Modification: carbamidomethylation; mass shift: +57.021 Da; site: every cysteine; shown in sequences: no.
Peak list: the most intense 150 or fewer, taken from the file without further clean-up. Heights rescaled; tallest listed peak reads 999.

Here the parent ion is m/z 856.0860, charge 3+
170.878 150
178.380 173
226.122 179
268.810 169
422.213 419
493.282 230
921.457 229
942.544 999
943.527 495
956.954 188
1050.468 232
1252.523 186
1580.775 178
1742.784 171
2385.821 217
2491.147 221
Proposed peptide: HGVQPSESVESDQMIPAGLATAVDK
Confidence in the match: possible, 60%
Observed mass: 2565.236 Da
Ion assignments:
b_4+	422.213
b_9+	921.457
y_10+	942.544
b_10+	1050.468
b_12+	1252.523

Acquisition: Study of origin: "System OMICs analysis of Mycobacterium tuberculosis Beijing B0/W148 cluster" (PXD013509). Sample from Mycobacterium tuberculosis. Cells grown statically in Middlebrook 7H9 with OADC, bead-beating lysis, SDS/DTT, 1D SDS-PAGE, in-gel trypsin digestion (fractionated or total load), C18 cleanup; nano-LC C18 with Q Exactive HF, data-dependent top-25 HCD. Conditions of this sample: material: cells; medium: Middlebrook 7H9 with OADC; extract: whole-cell lysate, in-gel trypsin digest. Protein digestion was performed with trypsin.